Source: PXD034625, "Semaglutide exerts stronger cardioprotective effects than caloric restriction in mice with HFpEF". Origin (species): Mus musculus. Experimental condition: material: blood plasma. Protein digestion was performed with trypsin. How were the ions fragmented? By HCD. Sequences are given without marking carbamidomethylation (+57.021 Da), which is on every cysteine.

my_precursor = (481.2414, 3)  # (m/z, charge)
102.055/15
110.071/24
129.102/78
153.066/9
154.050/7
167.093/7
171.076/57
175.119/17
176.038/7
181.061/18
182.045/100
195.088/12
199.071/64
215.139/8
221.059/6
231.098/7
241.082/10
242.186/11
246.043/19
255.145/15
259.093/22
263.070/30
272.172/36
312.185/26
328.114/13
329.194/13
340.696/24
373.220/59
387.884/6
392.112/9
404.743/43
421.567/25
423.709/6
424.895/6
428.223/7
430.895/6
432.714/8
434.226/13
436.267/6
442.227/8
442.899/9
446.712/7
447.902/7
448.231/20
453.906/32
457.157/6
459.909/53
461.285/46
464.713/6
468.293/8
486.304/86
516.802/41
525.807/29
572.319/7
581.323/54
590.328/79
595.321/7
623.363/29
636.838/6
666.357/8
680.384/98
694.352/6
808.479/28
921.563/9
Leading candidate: N[Deamidated]M[Oxidation]EELKGHLTPR 0.99
Modified residues: deamidation on N1 and oxidation on M2
Chemical formula: C60H100N18O21S
Monoisotopic mass: 1440.7031 Da
Matched intensity: 69%
Bonds covered: 11 of 11
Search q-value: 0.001
Protein match: Apolipoprotein A-IV (Apoa4, P06728)
Residues: 193-204
Protein's organism: Mus musculus
Ion assignments:
102.06: imm E
110.07: imm H
167.09: internal GH-CO
175.12: y1
195.09: internal GH
199.07: b2-CH4SO
215.14: internal LT
231.10: internal EE-CO
241.08: internal EE-H2O
242.19: internal LK
246.04: b2-NH3
255.15: y2-NH3
259.09: internal EE
263.07: b2
272.17: y2
312.19: y5 2+
328.11: b3-CH4SO
340.70: y6 2+
373.22: y3
392.11: b3
404.74: y7 2+
436.27: internal LKGH
442.90: y11 3+
457.16: b4-CH4SO
459.91: prec-CH4SO 3+
461.29: y8 2+
468.29: y4-H2O
486.30: y4
516.80: y9-H2O 2+
525.81: y9 2+
581.32: y10-H2O 2+
590.33: y10 2+
623.36: y5
680.38: y6
808.48: y7
921.56: y8